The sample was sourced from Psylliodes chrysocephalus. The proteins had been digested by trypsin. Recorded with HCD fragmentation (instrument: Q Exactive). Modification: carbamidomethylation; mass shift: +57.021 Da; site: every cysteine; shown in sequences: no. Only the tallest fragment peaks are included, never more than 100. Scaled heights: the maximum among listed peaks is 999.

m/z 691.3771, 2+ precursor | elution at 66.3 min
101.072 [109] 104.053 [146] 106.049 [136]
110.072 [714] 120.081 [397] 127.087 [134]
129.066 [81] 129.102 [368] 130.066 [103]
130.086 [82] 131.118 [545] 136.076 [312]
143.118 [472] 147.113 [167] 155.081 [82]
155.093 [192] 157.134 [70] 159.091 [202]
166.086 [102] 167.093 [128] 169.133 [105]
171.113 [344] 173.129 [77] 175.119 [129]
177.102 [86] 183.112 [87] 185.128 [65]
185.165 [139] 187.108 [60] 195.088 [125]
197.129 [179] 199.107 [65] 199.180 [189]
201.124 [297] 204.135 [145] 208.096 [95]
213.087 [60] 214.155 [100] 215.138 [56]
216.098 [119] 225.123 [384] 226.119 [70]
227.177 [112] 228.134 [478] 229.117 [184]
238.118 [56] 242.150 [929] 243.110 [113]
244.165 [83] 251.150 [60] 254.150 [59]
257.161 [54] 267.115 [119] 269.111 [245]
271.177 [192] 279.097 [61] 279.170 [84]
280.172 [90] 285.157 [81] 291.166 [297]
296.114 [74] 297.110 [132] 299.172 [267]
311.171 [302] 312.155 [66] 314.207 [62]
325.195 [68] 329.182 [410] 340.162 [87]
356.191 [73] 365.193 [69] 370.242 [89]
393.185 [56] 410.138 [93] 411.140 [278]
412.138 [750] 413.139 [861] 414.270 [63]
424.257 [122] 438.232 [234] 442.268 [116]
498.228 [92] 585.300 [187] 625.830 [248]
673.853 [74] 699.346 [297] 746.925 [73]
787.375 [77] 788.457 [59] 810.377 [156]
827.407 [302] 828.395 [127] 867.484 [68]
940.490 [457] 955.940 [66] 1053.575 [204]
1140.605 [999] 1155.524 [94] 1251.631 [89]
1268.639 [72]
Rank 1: IQSLLQNFFSGK (firm, 99%)
Modifications: none
Elemental formula: C64H100N16O18
Monoisotopic mass: 1380.7402 Da
Precursor mass error: -0.4 ppm
Bond coverage: 10 of 11
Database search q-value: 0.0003
Protein: Heat shock protein 70 (PSYICH_LOCUS746, A0A9P0CGX1)
Protein's organism: Psylliodes chrysocephalus
Neutral mass: 1380.740 Da
Annotated peaks: y10 (1140.61) | b2 (242.15) | y8 (940.49) | b3 (329.18) | imm(F) (120.08) | b2-NH3 (225.12) | y1-H2O (129.10) | y7 (827.41) | b3-H2O (311.17) | y3 (291.17) | y6 (699.35) | y11-H2O^2+ (625.83) | y4 (438.23) | y9 (1053.58) | y5 (585.30) | y1 (147.11) | y7-NH3 (810.38) | y2 (204.14) | b4-H2O (424.26) | b4 (442.27) | imm(Q) (101.07) | a2 (214.16) | y11-NH3 (1251.63) | y1-NH3 (130.09) | internal LQN (356.19) | b3-NH3 (312.16) | a4 (414.27) | internal SLL (314.21) | y2-NH3 (187.11)